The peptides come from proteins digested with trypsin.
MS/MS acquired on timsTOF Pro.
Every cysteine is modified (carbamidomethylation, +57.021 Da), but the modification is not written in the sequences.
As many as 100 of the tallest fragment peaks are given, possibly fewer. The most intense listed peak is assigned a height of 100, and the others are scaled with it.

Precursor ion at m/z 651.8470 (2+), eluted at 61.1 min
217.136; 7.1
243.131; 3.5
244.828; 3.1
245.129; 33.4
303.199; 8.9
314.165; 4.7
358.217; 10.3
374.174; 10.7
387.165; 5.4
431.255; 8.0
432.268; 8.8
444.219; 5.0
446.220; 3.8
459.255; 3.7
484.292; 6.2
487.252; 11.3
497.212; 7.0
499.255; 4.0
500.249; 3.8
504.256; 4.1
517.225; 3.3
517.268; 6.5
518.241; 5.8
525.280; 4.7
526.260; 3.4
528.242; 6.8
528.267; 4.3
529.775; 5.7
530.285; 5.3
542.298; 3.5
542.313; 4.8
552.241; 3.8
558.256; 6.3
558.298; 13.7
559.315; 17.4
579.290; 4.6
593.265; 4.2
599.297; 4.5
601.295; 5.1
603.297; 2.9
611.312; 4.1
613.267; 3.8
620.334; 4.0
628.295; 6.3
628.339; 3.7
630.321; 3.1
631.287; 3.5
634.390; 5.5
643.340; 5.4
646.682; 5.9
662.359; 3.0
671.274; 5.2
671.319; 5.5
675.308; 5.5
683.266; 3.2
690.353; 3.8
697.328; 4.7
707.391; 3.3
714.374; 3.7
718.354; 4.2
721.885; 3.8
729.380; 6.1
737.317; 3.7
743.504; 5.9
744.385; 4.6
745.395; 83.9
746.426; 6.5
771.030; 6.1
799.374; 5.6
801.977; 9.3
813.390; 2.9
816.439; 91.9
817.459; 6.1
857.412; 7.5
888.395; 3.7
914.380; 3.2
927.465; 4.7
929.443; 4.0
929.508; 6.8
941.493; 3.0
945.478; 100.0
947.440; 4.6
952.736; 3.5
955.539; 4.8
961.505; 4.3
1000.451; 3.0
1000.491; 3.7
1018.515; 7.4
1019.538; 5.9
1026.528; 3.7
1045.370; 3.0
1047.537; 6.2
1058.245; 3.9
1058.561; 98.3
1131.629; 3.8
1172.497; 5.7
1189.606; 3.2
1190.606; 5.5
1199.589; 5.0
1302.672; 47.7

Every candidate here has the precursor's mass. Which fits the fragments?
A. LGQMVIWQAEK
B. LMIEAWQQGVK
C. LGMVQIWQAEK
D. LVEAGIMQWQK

Result: B, LMIEAWQQGVK.

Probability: 0.99
Matched peaks: {"945.478": "y8", "1058.561": "y9", "816.439": "y7", "745.395": "y6", "245.129": "b2", "559.315": "y5", "558.298": "b5", "487.252": "b4", "374.174": "MIE internal", "358.217": "b3", "303.199": "y3", "431.255": "y4", "217.136": "a2", "529.775": "y9^2", "387.165": "EAW internal", "643.340": "parent-17^2", "927.465": "y8-18", "744.385": "b6", "500.249": "IEAW internal", "1000.491": "b8", "243.131": "IE internal", "542.298": "y5-17", "1189.606": "y10"}